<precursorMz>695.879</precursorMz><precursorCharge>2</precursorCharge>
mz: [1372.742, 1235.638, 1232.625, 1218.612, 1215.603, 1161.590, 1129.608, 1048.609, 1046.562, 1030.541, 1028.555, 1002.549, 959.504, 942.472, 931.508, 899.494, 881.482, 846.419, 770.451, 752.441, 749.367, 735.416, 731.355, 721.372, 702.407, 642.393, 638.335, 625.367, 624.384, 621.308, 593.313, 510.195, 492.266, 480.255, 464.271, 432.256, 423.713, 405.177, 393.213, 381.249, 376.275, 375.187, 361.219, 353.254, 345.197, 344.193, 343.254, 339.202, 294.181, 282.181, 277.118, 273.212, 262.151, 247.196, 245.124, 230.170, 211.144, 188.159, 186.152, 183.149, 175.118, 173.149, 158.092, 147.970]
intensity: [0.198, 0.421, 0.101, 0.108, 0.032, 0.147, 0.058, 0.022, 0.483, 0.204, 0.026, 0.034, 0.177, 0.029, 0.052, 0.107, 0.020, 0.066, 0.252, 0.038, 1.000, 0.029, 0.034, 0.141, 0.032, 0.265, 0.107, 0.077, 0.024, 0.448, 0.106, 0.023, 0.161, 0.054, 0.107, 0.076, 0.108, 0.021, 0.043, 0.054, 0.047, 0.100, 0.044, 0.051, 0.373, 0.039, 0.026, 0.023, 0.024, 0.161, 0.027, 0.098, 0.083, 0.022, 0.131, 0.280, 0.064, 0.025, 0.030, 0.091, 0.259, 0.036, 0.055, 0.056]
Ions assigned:
175.118	y_1
262.151	y_2
361.219	y_3
432.256	y_4
642.393	y_6
770.451	y_7
899.494	y_8
1046.562	y_9
345.197	b_1
492.266	b_2
621.308	b_3
749.367	b_4
846.419	b_5
959.504	b_6
1030.541	b_7
1129.608	b_8
158.092	y_1-NH3
245.124	y_2-NH3
344.193	y_3-NH3
624.384	y_6-H2O
625.367	y_6-NH3
752.441	y_7-H2O
881.482	y_8-H2O
1028.555	y_9-H2O
731.355	b_4-H2O
942.472	b_6-NH3
464.271	a_2
593.313	a_3
721.372	a_4
931.508	a_6
1002.549	a_7
183.149	internal-PL-CO
211.144	internal-PL
277.118	internal-FE
282.181	internal-PLA
339.202	internal-QPL
381.249	internal-PLAV
405.177	internal-FEQ
230.170	tag ion
Peptide: (+229.16)-DFEQPLAVSR
Est. probability: 99%
Modified residues: a TMT 6/10/11-plex tag on the N-terminus
Chemical formula: C59[13C]4H100N15[15N]O19
Matched intensity: 75%
Bond coverage: 9 of 9
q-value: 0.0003
Neutral mass: 1389.743 Da

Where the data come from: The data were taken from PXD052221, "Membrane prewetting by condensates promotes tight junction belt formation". The biological material was derived from Canis lupus familiaris. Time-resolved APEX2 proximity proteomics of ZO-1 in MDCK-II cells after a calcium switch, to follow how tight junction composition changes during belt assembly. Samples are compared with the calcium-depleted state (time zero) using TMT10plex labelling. Sample conditions: strain: MDCK-II. Proteins were proteolysed with trypsin. Data were collected on Orbitrap Fusion Lumos.